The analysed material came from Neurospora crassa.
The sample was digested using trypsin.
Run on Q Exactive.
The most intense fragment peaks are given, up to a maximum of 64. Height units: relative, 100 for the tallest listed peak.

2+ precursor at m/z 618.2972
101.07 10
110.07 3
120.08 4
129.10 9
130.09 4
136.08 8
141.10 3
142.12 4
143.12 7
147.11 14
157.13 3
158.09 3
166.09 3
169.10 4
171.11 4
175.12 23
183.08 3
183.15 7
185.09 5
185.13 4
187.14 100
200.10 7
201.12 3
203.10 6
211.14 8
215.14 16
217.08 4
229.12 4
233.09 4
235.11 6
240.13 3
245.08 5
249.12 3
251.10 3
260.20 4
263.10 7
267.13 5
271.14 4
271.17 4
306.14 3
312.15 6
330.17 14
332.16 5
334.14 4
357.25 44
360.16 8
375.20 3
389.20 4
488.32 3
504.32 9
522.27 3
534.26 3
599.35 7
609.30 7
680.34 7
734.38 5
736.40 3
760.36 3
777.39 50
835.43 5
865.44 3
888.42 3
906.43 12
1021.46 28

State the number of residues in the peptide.
11 amino acid residues.

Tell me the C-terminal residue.
R, arginine.

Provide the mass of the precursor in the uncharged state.
The m/z less the proton mass (1.00728), all multiplied by 2, is 1234.580 Da.

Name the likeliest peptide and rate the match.
1. TIDEPASFAER, probability 99%

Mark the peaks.
120.08 [immonium F]; 141.10 [int PA-28]; 158.09 [y1-17]; 169.10 [int PA]; 175.12 [y1]; 187.14 [a2]; 201.12 [int ID-28]; 215.14 [b2]; 217.08 [int DE-28]; 229.12 [int ID]; 235.11 [int SF]; 245.08 [int DE]; 306.14 [int ASF]; 312.15 [b3-18]; 330.17 [b3]; 332.16 [y6-17(2+)]; 375.20 [y3]; 389.20 [y7(2+)]; 522.27 [y4]; 609.30 [y5]; 680.34 [y6]; 760.36 [y7-17]; 777.39 [y7]; 888.42 [y8-18]; 906.43 [y8]; 1021.46 [y9]